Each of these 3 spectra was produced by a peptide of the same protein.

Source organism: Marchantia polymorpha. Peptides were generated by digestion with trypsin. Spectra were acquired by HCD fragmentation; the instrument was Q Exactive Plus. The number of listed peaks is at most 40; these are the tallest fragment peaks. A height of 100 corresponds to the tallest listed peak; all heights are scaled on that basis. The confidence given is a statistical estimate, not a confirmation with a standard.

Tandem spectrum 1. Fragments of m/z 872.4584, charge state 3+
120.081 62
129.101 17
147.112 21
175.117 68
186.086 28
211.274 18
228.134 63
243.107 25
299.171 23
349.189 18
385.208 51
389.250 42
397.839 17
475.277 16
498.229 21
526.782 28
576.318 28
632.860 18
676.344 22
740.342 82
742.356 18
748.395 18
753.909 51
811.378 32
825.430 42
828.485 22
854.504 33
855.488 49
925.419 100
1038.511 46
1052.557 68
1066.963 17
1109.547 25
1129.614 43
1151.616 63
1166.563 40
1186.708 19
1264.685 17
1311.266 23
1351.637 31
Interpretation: VGLDPETIVQVIGQGAINAPM[+15.9949]FAMK [95%]
Peak annotations: 925.42 = y8, 740.34 = y6, 1052.56 = b10, 228.13 = VQ internal, 1151.62 = b11, 120.08 = Imm-F, 385.21 = b4, 1038.51 = y9, 825.43 = b8, 1166.56 = y11, 811.38 = y7, 1351.64 = y13, 186.09 = GQ internal, 1109.55 = y10, 243.11 = GQG internal, 299.17 = IGQ internal, 676.34 = y6-64, 147.11 = y1, 349.19 = y3, 129.10 = a2

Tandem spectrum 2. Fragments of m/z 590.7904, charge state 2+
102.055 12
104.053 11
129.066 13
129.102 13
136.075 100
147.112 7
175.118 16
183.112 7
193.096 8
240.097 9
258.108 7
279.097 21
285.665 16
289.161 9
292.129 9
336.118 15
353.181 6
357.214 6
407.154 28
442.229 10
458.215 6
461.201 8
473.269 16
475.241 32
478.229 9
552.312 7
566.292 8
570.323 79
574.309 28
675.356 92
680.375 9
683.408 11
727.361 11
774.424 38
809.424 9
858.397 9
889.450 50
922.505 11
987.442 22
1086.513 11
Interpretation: AGYDVTVWNR [99%]
Peak annotations: 136.08 = Imm-Y, 675.36 = y5, 889.45 = y7, 774.42 = y6, 475.24 = y3, 407.15 = b4, 574.31 = y4, 279.10 = YD internal, 175.12 = y1, 336.12 = GYD internal, 129.07 = b2, 292.13 = b3, 289.16 = y2, 458.22 = y3-17

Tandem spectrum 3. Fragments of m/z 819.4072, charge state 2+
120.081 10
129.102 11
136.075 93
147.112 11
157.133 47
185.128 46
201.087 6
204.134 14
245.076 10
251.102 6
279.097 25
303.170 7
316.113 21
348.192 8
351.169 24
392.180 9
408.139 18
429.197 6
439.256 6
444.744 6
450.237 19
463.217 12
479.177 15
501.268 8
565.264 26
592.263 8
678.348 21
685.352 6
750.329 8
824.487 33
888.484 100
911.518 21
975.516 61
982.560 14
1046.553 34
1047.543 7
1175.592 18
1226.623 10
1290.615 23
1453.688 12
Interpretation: ALYDEASPILDVM[+15.9949]GK [99%]
Peak annotations: 888.48 = y8, 136.08 = Imm-Y, 975.52 = y9, 157.13 = a2, 185.13 = b2, 1046.55 = y10, 824.49 = y8-64, 565.26 = y5, 279.10 = YD internal, 351.17 = y3, 1290.62 = y12, 678.35 = y6, 911.52 = y9-64, 316.11 = DEA internal, 450.24 = y4, 408.14 = YDE internal, 1175.59 = y11, 479.18 = YDEA internal, 982.56 = y10-64, 204.13 = y2, 463.22 = b4, 1453.69 = y13, 147.11 = y1, 129.10 = y1-18, 1226.62 = y12-64, 245.08 = DE internal, 392.18 = LYD internal, 348.19 = b3, 750.33 = b7, 501.27 = y5-64, 592.26 = b5, 251.10 = YD-28 internal, 201.09 = EA internal, 444.74 = y8^2, 439.26 = PILD internal, 685.35 = PILDVM[+15.9949] internal

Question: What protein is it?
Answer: 6-phosphogluconate dehydrogenase NADP-binding domain-containing protein (AXG93_2338s1100, A0A176VJ23).

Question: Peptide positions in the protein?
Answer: AGYDVTVWNR (107-116), ALYDEASPILDVMGK (226-240), VGLDPETIVQVIGQGAINAPMFAMK (279-303).

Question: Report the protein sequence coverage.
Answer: 14% of the protein: 50 of 370 residues.